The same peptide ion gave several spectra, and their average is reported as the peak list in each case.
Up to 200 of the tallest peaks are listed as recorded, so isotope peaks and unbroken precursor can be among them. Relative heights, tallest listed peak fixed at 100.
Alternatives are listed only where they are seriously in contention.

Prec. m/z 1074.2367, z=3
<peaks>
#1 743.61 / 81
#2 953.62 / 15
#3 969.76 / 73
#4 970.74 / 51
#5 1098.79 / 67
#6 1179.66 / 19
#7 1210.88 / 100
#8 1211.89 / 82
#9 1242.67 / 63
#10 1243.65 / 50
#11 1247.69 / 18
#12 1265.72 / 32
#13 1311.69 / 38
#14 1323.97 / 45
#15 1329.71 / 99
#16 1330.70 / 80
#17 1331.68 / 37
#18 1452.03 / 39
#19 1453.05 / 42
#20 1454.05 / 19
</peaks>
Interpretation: VATATHPM[+15.9949]AGM[+15.9949]AASPDEVQLLQLLIEILGAK
How sure: very likely, 90%
Alternatives: none found
Molecular formula: C141H238N36O45S2
Calculated monoisotopic mass: 3219.6883 Da
Bonds covered: 8 of 30
Stretches of unproven order: V1-G10, M11-A13, P15-V18, L21-Q22, I25-K31
Ions assigned: y7 at 743.61, b10 at 953.62, y9 at 969.76, y9 iso1 at 970.74, y11 at 1210.88, y11 iso1 at 1211.89, b13 at 1242.67, b13 iso1 at 1243.65, b14-H2O at 1311.69, y12 at 1323.97, b14 at 1329.71, b14 iso1 at 1330.70, y13 at 1452.03, y13 iso1 at 1453.05

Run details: The sample comes from Zea mays. Acquired with HCD fragmentation. Fragment masses are of low resolution, good to about 0.5 m/z.